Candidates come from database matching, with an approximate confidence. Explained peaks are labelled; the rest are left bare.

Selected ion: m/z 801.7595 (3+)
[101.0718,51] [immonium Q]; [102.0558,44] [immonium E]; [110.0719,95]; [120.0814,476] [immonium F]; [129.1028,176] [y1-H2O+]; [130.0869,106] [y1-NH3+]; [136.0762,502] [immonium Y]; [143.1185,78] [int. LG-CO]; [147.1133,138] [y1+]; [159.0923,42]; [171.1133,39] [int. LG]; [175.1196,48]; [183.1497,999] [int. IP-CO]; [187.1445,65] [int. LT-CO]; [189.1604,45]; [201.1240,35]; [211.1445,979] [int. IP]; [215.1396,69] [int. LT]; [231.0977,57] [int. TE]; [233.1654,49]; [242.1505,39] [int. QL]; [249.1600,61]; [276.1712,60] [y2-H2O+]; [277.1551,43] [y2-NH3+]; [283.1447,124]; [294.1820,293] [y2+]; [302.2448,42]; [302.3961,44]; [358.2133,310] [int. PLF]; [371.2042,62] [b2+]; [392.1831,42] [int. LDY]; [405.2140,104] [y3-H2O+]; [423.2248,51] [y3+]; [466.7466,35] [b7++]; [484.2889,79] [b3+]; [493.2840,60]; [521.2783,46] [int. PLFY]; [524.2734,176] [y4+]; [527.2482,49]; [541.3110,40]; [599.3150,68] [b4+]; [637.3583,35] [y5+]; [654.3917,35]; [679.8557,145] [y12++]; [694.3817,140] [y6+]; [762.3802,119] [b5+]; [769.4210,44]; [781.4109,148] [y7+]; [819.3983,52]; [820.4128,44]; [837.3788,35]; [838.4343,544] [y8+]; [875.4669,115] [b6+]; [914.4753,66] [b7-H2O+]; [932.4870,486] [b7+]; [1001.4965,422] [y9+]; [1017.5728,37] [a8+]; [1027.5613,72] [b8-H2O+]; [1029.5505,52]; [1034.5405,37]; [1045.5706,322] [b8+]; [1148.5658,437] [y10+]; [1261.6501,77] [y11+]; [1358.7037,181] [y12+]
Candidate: K[GG]QLDYLGIPLFYGSGLTEFK
P(correct): 99%
Next best: none
Theoretical neutral mass: 2402.2522 Da; Intensity explained: 89%; From protein: Serine/threonine-protein kinase VRK2 (VRK2, Q86Y07); Protein positions: 93-112; Species: Homo sapiens; Order taken from the database: K1-Q2

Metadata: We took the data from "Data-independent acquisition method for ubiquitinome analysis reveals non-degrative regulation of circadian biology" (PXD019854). The material is from Homo sapiens. Recorded for this sample: strain: U2OS; material: cells; treatment: MG132 (proteasome inhibitor); dose: 10 µM; time: 4 h; medium: DMEM with 10% fetal bovine serum; extract: diGly (K-ε-GG) antibody enrichment; fraction: pool P2. Protein cleavage by trypsin. Spectra were recorded on Q Exactive using HCD fragmentation.